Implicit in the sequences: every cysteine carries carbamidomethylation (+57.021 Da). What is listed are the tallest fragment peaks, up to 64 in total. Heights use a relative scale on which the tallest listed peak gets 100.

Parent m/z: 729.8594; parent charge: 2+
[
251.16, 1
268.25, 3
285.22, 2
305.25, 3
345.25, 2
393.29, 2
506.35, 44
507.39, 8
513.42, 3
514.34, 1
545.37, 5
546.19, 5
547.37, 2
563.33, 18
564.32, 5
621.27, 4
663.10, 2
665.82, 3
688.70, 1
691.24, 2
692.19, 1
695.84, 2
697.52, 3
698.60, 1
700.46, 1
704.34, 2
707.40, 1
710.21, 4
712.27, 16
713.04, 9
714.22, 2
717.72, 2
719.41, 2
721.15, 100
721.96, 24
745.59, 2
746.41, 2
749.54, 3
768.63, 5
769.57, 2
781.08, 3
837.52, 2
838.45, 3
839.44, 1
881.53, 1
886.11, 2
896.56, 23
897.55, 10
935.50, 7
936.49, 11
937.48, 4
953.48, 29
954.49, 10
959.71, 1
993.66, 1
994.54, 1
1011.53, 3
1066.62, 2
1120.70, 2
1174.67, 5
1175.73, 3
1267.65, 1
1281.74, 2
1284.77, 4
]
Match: QRYDFQDLAFR (firm)
Elemental formula: C66H95N19O19
Precursor mass error: -0.6 ppm
Bonds covered: 9 of 10
Precursor neutral mass: 1457.704 Da
Fragment annotation: {"b2-NH3": 268.25, "b2": 285.22, "y2-NH3": 305.25, "y3": 393.29, "y4": 506.35, "y4 isotope": 507.39, "b4-H2O": 545.37, "b4": 563.33, "b4 isotope": 564.32, "y5": 621.27, "y10++": 665.82, "precursor-H2O++": 721.15, "y6": 749.54, "b6": 838.45, "b6 isotope": 839.44, "y7": 896.56, "y7 isotope": 897.55, "b7-H2O": 935.50, "b7-NH3": 936.49, "b7-NH3 isotope": 937.48, "b7": 953.48, "b7 isotope": 954.49, "y8": 1011.53, "y9": 1174.67, "y9 isotope": 1175.73, "b10": 1284.77}

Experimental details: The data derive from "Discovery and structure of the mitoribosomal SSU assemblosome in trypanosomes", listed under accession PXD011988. This sample is of Trypanosoma brucei brucei TREU927 origin. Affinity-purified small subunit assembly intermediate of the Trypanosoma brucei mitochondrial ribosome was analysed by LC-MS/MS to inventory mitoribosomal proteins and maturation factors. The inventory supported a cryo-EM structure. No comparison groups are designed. The sample: strain: TREU927; material: affinity-purified mitoribosomal small subunit assembly intermediate. Digestion of the proteins employed trypsin. Note that the instrument was LTQ Orbitrap Elite. Fragment tolerance: 0.5 m/z.